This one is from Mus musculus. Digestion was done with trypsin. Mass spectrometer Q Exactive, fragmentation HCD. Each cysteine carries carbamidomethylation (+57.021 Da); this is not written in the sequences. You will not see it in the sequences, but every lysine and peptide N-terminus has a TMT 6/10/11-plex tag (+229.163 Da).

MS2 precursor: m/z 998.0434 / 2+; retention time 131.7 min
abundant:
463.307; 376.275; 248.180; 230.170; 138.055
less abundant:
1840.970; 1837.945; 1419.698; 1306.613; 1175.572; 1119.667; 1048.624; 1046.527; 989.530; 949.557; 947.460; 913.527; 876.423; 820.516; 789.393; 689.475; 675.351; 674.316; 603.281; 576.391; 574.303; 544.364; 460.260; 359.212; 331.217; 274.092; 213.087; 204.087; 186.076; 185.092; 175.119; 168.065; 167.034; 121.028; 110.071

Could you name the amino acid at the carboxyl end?
K, that is, lysine.

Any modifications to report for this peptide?
No, nothing to report.

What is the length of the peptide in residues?
The peptide has 14 residues.

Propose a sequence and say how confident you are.
* ETNTNSAVEMILSK, high, 99%

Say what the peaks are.
376.275 (y1); 463.307 (y2); 576.391 (y3); 689.475 (y4); 820.516 (y5); 949.557 (y6); 1048.624 (y7); 1119.667 (y8); 359.212 (b1); 460.260 (b2); 574.303 (b3); 675.351 (b4); 789.393 (b5); 876.423 (b6); 947.460 (b7); 1046.527 (b8); 1175.572 (b9); 1306.613 (b10); 1419.698 (b11); 331.217 (a1); 989.530 (p-NH3 2+); 230.170 (whole tag)

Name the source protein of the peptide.
Nesprin-2 (Syne2, Q6ZWQ0), residues 2394 to 2407.

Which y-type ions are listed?
y1, y2, y3, y4, y5, y6, y7 and y8.